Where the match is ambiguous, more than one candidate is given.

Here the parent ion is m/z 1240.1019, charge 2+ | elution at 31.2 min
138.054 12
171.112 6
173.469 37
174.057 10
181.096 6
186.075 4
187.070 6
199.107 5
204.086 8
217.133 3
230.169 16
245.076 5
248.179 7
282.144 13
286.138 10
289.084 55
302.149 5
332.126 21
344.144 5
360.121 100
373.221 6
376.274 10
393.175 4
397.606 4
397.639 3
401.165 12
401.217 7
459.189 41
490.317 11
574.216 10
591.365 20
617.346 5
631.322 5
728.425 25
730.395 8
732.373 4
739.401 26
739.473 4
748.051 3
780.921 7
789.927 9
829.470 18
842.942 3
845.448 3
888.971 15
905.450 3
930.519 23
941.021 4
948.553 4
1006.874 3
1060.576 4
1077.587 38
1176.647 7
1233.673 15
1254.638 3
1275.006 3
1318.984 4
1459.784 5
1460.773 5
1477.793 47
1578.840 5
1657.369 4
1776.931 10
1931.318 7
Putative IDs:
1. [Acetyl]-MDAVDEPTTPFGVFTTHTNK[TMT6plex] (99%)
PTMs: acetylation on the N-terminus and a TMT 6/10/11-plex tag on K20 | Chemical formula: C107[13C]4H168N25[15N]O36S | Mass error: -1.9 ppm | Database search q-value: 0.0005 | Taxon: Chaetomium thermophilum
Fragment ions: 360.12 = b3 | 289.08 = b2 | 1477.79 = y11 | 459.19 = b4 | 1077.59 = y7 | 739.40 = y11 2+ | 728.43 = y4 | 930.52 = y6 | 332.13 = a3 | 591.37 = y3 | 829.47 = y5 | 230.17 = tag ion | 888.97 = y14 2+ | 1233.67 = y9 | 401.17 = int DAVD | 490.32 = y2 | 574.22 = b5 | 286.14 = int DAV | 174.06 = b1 | 1776.93 = y14 | 376.27 = y1 | 789.93 = y12 2+ | 730.40 = y11-H2O 2+ | 780.92 = y12-H2O 2+ | 401.22 = int PFGV | 1176.65 = y8 | 187.07 = int DA | 181.10 = int PT-H2O | 171.11 = int AV | 302.15 = int PFG | 1578.84 = y12 | 344.14 = int VDE | 199.11 = int PT | 1460.77 = y11-NH3 | 1459.78 = y11-H2O | 245.08 = int DE

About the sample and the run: The sample analysed here came from Thermochaetoides thermophila. Recorded for this sample: strain: CGMCC 3.17990; material: mycelium; medium: CCM medium; time: 3 days growth; temperature: 30, 50 and 55 °C mixed in one TMT set; fraction: 12. The proteins had been digested by trypsin. Fragmentation: HCD; instrument: Q Exactive Plus.